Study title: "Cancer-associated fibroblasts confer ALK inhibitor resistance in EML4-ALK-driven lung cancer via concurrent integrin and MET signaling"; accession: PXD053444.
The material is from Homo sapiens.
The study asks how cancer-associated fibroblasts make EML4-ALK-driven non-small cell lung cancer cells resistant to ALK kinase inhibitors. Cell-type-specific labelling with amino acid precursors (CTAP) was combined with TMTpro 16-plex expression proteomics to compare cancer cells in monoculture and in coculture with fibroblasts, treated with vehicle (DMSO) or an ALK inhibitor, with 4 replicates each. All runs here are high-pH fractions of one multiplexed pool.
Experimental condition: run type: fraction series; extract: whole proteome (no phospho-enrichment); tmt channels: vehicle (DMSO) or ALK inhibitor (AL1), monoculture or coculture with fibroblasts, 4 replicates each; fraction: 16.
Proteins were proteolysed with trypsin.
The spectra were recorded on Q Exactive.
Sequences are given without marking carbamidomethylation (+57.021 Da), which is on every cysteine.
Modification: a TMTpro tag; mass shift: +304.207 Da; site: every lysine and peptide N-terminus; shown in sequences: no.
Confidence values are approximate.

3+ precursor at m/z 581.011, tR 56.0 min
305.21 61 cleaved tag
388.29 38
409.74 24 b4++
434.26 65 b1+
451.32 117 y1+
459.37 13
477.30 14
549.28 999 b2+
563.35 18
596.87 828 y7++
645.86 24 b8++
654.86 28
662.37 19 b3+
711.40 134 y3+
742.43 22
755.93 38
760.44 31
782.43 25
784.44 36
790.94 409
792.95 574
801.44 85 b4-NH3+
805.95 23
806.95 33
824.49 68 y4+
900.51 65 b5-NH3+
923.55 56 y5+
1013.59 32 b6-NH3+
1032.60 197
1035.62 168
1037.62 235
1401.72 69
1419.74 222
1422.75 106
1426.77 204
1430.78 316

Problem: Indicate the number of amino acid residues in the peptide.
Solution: 9 amino acid residues.

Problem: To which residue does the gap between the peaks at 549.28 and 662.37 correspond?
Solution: Gap of 113.09 observed, consistent with residue mass 113.08 for leucine or isoleucine (L/I).

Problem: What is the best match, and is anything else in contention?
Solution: EDLRVLMEK
Match confidence: high, 99%
Also possible: n/a

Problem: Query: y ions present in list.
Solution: y1, y3, y4, y5 and y7.

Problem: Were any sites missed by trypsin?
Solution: n = 1; after R4.

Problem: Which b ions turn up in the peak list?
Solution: b1, b2, b3, b4 and b8.

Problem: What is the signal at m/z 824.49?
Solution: The peak at m/z 824.49 is the ion y4+, which here means the last 4 residues (LMEK), charge 1+.